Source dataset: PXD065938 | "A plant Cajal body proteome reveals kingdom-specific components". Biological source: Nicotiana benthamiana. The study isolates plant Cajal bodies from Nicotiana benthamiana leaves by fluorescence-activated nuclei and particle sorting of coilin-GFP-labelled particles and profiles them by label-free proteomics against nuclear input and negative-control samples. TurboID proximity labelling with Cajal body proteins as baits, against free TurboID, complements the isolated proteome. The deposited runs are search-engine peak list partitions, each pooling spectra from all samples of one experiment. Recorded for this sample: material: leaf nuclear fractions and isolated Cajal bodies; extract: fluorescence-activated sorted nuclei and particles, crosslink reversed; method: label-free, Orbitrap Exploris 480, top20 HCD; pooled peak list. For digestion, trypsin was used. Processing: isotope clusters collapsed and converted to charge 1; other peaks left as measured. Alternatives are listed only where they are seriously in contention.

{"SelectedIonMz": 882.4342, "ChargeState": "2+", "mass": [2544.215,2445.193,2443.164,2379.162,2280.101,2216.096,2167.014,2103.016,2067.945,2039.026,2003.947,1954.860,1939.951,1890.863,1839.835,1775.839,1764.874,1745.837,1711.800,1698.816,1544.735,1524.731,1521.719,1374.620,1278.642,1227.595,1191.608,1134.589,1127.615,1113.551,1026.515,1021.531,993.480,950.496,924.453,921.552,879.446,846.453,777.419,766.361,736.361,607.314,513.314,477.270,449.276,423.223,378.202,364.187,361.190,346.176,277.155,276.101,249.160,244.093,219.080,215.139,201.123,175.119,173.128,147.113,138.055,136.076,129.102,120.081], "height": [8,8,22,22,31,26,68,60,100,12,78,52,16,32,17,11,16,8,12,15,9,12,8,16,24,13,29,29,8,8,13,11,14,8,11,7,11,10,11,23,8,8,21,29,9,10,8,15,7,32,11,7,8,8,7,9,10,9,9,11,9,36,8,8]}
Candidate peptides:
#1 ELGGESGPIM[Oxidation]AVEM[Oxidation]ALK, probability 90%
Elemental formula: C74H126N18O27S2
Calculated monoisotopic mass: 1762.8481 Da
Matched intensity: 13%
Bonds covered: 8 of 16
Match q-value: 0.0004
Annotation: y1-H2O = 129.102 | y1 = 147.113 | a2 = 215.139 | y5 = 607.314 | y7 = 777.419 | y8 = 924.453 | y11-CH4SO = 1127.615 | y10 = 1134.589 | y11 = 1191.608 | y12 = 1278.642 | y15 = 1521.719